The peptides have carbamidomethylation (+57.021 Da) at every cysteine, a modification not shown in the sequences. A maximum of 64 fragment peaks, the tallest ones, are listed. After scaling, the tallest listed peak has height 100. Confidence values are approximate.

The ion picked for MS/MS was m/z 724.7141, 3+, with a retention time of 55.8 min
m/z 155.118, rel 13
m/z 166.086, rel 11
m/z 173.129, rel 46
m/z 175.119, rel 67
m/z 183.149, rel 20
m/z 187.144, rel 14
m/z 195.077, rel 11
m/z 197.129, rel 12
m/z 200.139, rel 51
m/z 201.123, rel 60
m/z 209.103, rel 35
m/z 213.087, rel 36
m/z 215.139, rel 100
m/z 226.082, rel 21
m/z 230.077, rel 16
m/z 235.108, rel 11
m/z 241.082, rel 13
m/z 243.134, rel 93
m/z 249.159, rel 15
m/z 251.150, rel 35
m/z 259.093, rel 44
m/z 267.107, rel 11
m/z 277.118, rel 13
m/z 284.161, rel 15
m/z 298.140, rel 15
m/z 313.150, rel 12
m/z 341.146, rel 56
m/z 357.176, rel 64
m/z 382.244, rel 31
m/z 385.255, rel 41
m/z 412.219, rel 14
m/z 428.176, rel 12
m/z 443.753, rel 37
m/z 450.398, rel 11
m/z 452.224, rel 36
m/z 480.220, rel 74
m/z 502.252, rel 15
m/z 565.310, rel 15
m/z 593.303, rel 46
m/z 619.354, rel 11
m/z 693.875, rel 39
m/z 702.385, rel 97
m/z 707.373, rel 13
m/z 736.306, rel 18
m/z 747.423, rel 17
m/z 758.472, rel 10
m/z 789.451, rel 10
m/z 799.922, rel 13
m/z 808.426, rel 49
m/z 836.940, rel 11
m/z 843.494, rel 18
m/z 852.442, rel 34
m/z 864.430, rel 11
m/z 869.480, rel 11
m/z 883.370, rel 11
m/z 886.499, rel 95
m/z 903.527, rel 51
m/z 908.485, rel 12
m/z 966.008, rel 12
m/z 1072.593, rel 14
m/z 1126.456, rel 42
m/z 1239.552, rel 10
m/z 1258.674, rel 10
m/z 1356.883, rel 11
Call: LENLSPDQWSVPAGHRPLR
Probability: 90%
Other contenders: none
Molecular formula: C96H150N30O28
Error: -1.4 ppm
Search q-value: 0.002
Protein match: Protein transport protein SEC23 (SEC23, P15303)
Position in protein: 242-260
Protein's organism: Saccharomyces cerevisiae
Specificity: one end was not made by the enzyme
Order not shown by the fragments: L1-E2, L4-S5, P6-D7, Q8-V11, P12-R16, P17-L18
Explained peaks:
m/z 155.118, rel 13, ion n/a
m/z 166.086, rel 11, ion n/a
m/z 173.129, rel 46, ion int(LS-CO)
m/z 175.119, rel 67, ion y1
m/z 183.149, rel 20, ion n/a
m/z 187.144, rel 14, ion n/a
m/z 195.077, rel 11, ion n/a
m/z 197.129, rel 12, ion int(VP)
m/z 200.139, rel 51, ion n/a
m/z 201.123, rel 60, ion int(LS)
m/z 209.103, rel 35, ion n/a
m/z 213.087, rel 36, ion int(PD)
m/z 215.139, rel 100, ion a2
m/z 226.082, rel 21, ion n/a
m/z 230.077, rel 16, ion n/a
m/z 235.108, rel 11, ion n/a
m/z 241.082, rel 13, ion n/a
m/z 243.134, rel 93, ion b2
m/z 249.159, rel 15, ion n/a
m/z 251.150, rel 35, ion n/a
m/z 259.093, rel 44, ion n/a
m/z 267.107, rel 11, ion n/a
m/z 277.118, rel 13, ion n/a
m/z 284.161, rel 15, ion int(SVP)
m/z 298.140, rel 15, ion n/a
m/z 313.150, rel 12, ion n/a
m/z 341.146, rel 56, ion int(PDQ)
m/z 357.176, rel 64, ion b3
m/z 382.244, rel 31, ion n/a
m/z 385.255, rel 41, ion y3
m/z 412.219, rel 14, ion int(NLSP)
m/z 428.176, rel 12, ion int(SPDQ)
m/z 443.753, rel 37, ion y8-NH3 2+
m/z 450.398, rel 11, ion n/a
m/z 452.224, rel 36, ion n/a
m/z 480.220, rel 74, ion n/a
m/z 502.252, rel 15, ion n/a
m/z 565.310, rel 15, ion n/a
m/z 593.303, rel 46, ion n/a
m/z 619.354, rel 11, ion n/a
m/z 693.875, rel 39, ion y12-NH3 2+
m/z 702.385, rel 97, ion y12 2+
m/z 707.373, rel 13, ion n/a
m/z 736.306, rel 18, ion n/a
m/z 747.423, rel 17, ion n/a
m/z 758.472, rel 10, ion n/a
m/z 789.451, rel 10, ion y7-NH3
m/z 799.922, rel 13, ion n/a
m/z 808.426, rel 49, ion y14 2+
m/z 836.940, rel 11, ion n/a
m/z 843.494, rel 18, ion n/a
m/z 852.442, rel 34, ion n/a
m/z 864.430, rel 11, ion n/a
m/z 869.480, rel 11, ion n/a
m/z 883.370, rel 11, ion n/a
m/z 886.499, rel 95, ion y8-NH3
m/z 903.527, rel 51, ion y8
m/z 908.485, rel 12, ion y16 2+
m/z 966.008, rel 12, ion n/a
m/z 1072.593, rel 14, ion y10-NH3
m/z 1126.456, rel 42, ion n/a
m/z 1239.552, rel 10, ion n/a
m/z 1258.674, rel 10, ion y11-NH3
m/z 1356.883, rel 11, ion n/a

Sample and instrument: Taxonomy: Saccharomyces cerevisiae. Sample conditions: medium: YPD. The sample was digested using trypsin. The data come from Q Exactive HF.